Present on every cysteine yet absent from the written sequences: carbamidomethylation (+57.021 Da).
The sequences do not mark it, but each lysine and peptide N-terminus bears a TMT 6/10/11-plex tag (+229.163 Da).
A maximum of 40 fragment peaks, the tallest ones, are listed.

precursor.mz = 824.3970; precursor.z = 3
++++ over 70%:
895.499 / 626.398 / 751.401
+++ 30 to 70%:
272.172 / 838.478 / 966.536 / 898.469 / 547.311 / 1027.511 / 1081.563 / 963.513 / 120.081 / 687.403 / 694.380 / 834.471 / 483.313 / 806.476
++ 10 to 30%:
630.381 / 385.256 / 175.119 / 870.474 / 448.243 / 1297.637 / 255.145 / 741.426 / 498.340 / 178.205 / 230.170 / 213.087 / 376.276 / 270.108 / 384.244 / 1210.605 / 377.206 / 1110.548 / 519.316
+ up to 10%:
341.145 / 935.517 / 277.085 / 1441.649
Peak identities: 175.119 (y1), 272.172 (y2), 385.256 (y3), 498.340 (y4), 626.398 (y6), 741.426 (y7), 838.478 (y8), 895.499 (y9), 966.536 (y10), 1081.563 (y11), 1210.605 (y12), 1297.637 (y13), 377.206 (b1), 448.243 (b2), 547.311 (b3), 694.380 (b4), 751.401 (b5), 898.469 (b6), 1027.511 (b7), 255.145 (y2-NH3), 384.244 (b2-CH4SO), 483.313 (b3-CH4SO), 630.381 (b4-CH4SO), 687.403 (b5-CH4SO), 834.471 (b6-CH4SO), 963.513 (b7-CH4SO), 1110.548 (b8-CH4SO), 1441.649 (b11-CH4SO), 519.316 (a3), 870.474 (a6), 213.087 (int. PD), 270.108 (int. GPD), 277.085 (int. EM[+15.9949]), 341.145 (int. DAGP), 120.081 (F immonium), 230.170 (intact tag)
Sequence: M[+15.9949]AVFGFEM[+15.9949]SEDAGPDGALLPR, probability 99%
Modified residues: oxidation on M1 and oxidation on M8
Precursor error: -0.8 ppm
Explained intensity: 94%
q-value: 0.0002
Neutral mass: 2470.169 Da

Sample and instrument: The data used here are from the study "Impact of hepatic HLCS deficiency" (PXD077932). Sample species: Mus musculus. Sample conditions: run type: fraction series; material: liver; genotype: Hlcs floxed; time: 24 h fasted; tmt mix: eGFP-injected control and iCre-injected Hlcs liver knockout; fraction: 13. The sample was digested using trypsin. Instrument = Orbitrap Fusion Lumos; fragmentation = HCD.